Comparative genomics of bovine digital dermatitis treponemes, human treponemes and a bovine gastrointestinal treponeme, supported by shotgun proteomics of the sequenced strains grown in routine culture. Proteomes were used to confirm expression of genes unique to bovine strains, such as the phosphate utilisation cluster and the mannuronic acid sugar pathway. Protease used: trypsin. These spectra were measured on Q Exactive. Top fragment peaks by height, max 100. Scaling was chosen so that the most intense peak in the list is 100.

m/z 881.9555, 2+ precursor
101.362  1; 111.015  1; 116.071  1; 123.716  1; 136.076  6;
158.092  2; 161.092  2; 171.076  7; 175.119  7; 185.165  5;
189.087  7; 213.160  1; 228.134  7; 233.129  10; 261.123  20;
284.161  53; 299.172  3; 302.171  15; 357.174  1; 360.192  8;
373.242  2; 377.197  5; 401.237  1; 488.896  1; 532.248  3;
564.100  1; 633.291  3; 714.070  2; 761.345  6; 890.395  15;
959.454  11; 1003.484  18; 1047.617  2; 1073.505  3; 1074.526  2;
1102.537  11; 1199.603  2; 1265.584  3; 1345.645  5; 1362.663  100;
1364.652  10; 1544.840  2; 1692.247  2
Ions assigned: y1 +R 175.119, y5 532.248, y6 +T 633.291, y7 +Q 761.345, y8 +E 890.395, y9 +I 1003.484, y10 +V 1102.537, y12 +PY 1362.663, b2 +ST 189.087, b3 +L 302.171, b4 +V 401.237, y1-NH3 158.092, y12-NH3 1345.645, b2-H2O 171.076, b3-H2O 284.161, a2 161.092, a4 373.242, internal-LV-CO 185.165, internal-LV 213.160, internal-PY-CO 233.129, internal-PY 261.123, internal-VPY 360.192, imm(Y) 136.076
Best candidate: STLVPYVIEQTGNGER (99%)
Mods: none | Calculated monoisotopic mass: 1761.8897 Da | Share of listed intensity explained: 83% | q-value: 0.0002 | Neutral mass: 1761.896 Da | Order not shown by the fragments: S1-T2, P5-Y6, G12-E15